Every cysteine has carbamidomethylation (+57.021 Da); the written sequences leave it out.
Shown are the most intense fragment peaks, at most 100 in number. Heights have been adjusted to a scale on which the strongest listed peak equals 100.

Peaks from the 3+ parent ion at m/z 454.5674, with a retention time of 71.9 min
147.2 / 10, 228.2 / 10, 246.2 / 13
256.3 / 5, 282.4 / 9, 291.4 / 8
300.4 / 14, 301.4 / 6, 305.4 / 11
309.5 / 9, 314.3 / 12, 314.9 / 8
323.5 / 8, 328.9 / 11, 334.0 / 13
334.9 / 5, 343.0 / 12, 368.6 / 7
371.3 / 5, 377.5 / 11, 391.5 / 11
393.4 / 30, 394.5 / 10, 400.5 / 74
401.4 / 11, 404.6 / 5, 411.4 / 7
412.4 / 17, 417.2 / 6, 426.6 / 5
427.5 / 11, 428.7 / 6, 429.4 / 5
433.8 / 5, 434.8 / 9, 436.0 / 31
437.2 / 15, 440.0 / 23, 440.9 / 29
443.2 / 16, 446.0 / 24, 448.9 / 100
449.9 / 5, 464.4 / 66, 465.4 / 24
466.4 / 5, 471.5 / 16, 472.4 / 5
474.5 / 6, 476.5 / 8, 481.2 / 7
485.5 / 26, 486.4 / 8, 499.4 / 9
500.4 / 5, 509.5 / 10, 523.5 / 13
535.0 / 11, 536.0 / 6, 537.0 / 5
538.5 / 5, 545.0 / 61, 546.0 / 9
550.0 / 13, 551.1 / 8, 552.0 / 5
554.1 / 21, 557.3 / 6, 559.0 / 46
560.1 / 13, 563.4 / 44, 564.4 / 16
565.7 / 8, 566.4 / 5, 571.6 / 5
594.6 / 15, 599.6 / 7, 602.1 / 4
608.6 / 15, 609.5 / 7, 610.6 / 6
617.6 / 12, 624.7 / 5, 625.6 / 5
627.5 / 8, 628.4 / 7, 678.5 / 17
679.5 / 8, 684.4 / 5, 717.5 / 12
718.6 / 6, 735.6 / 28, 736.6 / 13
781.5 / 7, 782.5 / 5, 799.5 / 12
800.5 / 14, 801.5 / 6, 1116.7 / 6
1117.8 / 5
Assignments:
m/z 147.2: y1+ +K
m/z 246.2: y2+ +V
m/z 678.5: y6+
m/z 735.6: y7+ +G
m/z 368.6: y7++
m/z 538.5: y11++
m/z 627.5: b6+
m/z 314.3: b6++
m/z 684.4: b7+ +G
m/z 343.0: b7++
m/z 436.0: b9++ +EG
m/z 509.5: b10++ +F
m/z 1116.7: b11+ +V
m/z 559.0: b11++
m/z 608.6: b12++ +V
m/z 228.2: y2-H2O+
m/z 474.5: y4-H2O+
m/z 305.4: b6-H2O++
m/z 334.0: b7-H2O++
m/z 550.0: b11-H2O++
m/z 448.9: p-H2O+++
m/z 679.5: y6+ isotope
m/z 736.6: y7+ isotope
Candidate sequences:
  (ac)-MLGPEGGEGFVVK (confidence 60%)

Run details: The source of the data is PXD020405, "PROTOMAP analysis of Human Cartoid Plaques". Organism of origin: Homo sapiens. Sample details: material: carotid atherosclerotic plaque tissue; clinical group: carotid atherosclerosis; method: SDS-PAGE in-gel tryptic digest, label-free LC-MS/MS; fraction: gel band 7. Enzymatic digestion was performed using trypsin. The technique used to fragment the peptides was CID. Fragments were measured at unit resolution, so match them within 0.5 m/z.